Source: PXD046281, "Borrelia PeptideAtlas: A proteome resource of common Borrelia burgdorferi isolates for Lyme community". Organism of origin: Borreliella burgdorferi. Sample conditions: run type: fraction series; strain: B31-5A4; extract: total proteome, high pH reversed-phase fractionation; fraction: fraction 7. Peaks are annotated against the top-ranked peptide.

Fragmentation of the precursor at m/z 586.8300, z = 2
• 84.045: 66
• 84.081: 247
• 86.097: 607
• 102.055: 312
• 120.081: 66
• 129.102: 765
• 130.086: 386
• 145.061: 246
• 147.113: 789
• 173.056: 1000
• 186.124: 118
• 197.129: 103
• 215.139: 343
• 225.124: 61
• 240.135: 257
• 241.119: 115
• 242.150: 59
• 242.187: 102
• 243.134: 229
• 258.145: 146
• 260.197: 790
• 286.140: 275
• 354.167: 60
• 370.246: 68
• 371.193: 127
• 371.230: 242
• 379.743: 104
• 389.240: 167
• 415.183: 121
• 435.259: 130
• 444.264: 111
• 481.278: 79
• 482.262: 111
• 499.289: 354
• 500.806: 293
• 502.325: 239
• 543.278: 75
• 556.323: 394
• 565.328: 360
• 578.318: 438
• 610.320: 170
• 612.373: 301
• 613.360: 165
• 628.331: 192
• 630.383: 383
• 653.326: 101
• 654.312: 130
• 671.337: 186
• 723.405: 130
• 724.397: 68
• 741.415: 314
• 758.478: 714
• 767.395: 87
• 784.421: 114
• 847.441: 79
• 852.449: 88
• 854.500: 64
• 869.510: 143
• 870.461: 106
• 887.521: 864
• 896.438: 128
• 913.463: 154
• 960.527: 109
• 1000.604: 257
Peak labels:
* 147.113 = y1
* 260.197 = y2
* 502.325 = y4
* 758.478 = y6
* 379.743 = y6^2
* 887.521 = y7
* 444.264 = y7^2
* 286.140 = b2
* 415.183 = b3
* 671.337 = b5
* 913.463 = b7
* 129.102 = y1-H2O
* 130.086 = y1-NH3
* 242.187 = y2-H2O
* 371.230 = y6-NH3^2
* 869.510 = y7-H2O
* 435.259 = y7-H2O^2
* 653.326 = b5-H2O
* 654.312 = b5-NH3
* 896.438 = b7-NH3
* 258.145 = a2
* 578.318 = p-NH3^2
* 215.139 = internal-EI-CO
* 225.124 = internal-EI-H2O
* 243.134 = internal-EI
* 499.289 = internal-QKEI
* 84.045 = Imm-E-H2O
* 84.081 = Imm-K-NH3
* 86.097 = Imm-L/I
* 102.055 = Imm-E
First choice: [Acetyl]-DKEQKEILK
Certainty: outside chance, 35%
Not ruled out: [Acetyl]-DEKQKIELK - outside chance, 30%; [Acetyl]-DEKQKEILK - outside chance, 10%
The order of two neighbouring residues is in doubt.
Observed mass: 1171.645 Da